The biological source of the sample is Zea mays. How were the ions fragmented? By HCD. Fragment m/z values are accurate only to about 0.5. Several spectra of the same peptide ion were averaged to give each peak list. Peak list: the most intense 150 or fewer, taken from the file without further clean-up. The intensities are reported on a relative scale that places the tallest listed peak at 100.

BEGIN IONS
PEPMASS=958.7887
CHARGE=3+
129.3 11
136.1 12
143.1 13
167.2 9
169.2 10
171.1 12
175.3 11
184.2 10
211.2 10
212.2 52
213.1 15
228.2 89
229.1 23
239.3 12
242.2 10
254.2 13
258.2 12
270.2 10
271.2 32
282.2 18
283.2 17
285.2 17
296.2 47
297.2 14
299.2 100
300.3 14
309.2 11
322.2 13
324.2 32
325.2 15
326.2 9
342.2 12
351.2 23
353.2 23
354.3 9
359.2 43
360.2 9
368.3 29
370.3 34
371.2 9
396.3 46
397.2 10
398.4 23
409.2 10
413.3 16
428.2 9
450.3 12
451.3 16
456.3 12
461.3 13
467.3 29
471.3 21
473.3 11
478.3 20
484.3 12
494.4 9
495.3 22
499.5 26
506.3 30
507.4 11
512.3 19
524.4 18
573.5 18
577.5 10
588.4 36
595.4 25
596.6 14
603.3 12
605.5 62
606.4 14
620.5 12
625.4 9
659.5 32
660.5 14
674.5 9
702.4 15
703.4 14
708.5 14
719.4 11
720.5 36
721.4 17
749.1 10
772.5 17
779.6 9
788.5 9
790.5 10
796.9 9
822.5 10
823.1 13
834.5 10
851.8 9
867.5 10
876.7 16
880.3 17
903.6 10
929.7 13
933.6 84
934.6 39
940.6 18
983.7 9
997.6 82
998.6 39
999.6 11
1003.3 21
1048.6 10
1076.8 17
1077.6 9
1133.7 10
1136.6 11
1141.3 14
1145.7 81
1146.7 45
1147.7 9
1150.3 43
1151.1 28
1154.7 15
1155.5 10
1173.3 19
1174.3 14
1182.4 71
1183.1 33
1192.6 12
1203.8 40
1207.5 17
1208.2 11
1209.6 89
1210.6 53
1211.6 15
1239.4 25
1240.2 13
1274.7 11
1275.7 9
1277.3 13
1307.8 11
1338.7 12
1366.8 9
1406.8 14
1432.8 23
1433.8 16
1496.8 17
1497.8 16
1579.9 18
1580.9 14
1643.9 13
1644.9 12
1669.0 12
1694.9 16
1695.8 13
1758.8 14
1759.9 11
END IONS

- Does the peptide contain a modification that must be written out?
  Yes, the peptide bears oxidation on M26.

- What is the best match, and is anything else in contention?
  {"GGLAVNPNFFVDFGTEPDGPALAHEM(+15.99)R": "99%"}

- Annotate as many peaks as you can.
  175.3 [y1], 322.2 [y2], 451.3 [y3], 588.4 [y4], 659.5 [y5], 772.5 [y6], 940.6 [y8], 997.6 [y9], 1209.6 [y11], 605.5 [y11(2+)], 1338.7 [y12], 720.5 [y13(2+)], 1496.8 [y14], 749.1 [y14(2+)], 1643.9 [y15], 822.5 [y15(2+)], 1758.8 [y16], 929.7 [y17(2+)], 1003.3 [y18(2+)], 1076.8 [y19(2+)], 1133.7 [y20(2+)], 1182.4 [y21(2+)], 1239.4 [y22(2+)], 228.2 [b3], 299.2 [b4], 398.4 [b5], 512.3 [b6], 1277.3 [b25(2+)], 1192.6 [y11-NH3], 494.4 [b6-H2O], 495.3 [b6-NH3], 1203.8 [b24-H2O(2+)], 271.2 [a4], 370.3 [a5], 660.5 [y5 M+1], 998.6 [y9 M+1], 1210.6 [y11 M+1], 1497.8 [y14 M+1], 1644.9 [y15 M+1], 1759.9 [y16 M+1]

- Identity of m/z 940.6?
  m/z: 940.6 | Ion: y8 | Description: the last 8 residues (PALAHEMR), charge 1+

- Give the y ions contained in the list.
  y1, y2, y3, y4, y5, y6, y8, y9, y11, y12, y13, y14, y15, y16, y17, y18, y19, y20, y21 and y22.